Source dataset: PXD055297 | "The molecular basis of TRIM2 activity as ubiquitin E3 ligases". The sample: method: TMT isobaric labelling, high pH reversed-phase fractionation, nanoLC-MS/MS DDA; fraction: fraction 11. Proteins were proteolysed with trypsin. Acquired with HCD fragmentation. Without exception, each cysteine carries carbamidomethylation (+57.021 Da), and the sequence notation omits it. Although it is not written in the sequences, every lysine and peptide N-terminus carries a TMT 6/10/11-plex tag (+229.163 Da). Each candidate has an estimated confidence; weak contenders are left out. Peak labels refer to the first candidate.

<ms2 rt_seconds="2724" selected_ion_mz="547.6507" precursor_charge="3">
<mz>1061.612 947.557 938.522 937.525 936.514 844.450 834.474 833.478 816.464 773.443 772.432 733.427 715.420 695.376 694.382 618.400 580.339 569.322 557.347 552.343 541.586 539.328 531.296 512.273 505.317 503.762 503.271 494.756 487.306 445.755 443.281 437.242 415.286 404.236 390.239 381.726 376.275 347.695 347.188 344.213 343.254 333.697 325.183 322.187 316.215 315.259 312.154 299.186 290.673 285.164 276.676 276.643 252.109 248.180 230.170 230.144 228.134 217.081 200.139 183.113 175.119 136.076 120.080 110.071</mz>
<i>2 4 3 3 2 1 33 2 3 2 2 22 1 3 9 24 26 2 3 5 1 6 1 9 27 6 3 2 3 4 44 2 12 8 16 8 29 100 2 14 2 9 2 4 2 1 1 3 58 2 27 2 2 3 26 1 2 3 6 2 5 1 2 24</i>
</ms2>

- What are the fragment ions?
  m/z 376.275: y1
m/z 505.317: y2
m/z 618.400: y3
m/z 733.427: y4
m/z 834.474: y5
m/z 947.557: y6
m/z 344.213: b1
m/z 443.281: b2
m/z 580.339: b3
m/z 290.673: b3^2
m/z 694.382: b4
m/z 347.695: b4^2
m/z 404.236: b5^2
m/z 512.273: b7^2
m/z 487.306: y2-H2O
m/z 715.420: y4-H2O
m/z 816.464: y5-H2O
m/z 445.755: b6-H2O^2
m/z 503.271: b7-H2O^2
m/z 503.762: b7-NH3^2
m/z 316.215: a1
m/z 415.286: a2
m/z 552.343: a3
m/z 200.139: int(NI-CO)
m/z 217.081: int(TD)
m/z 228.134: int(NI)
m/z 252.109: int(HN)
m/z 110.071: immonium H
m/z 230.170: cleaved tag

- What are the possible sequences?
  * NVHNITDLEK, probability 0.99

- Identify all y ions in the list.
  y1, y2, y3, y4, y5 and y6.

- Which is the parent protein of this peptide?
  Proliferation marker protein Ki-67 (Mki67, E9PVX6, Mus musculus), residues 786 to 795.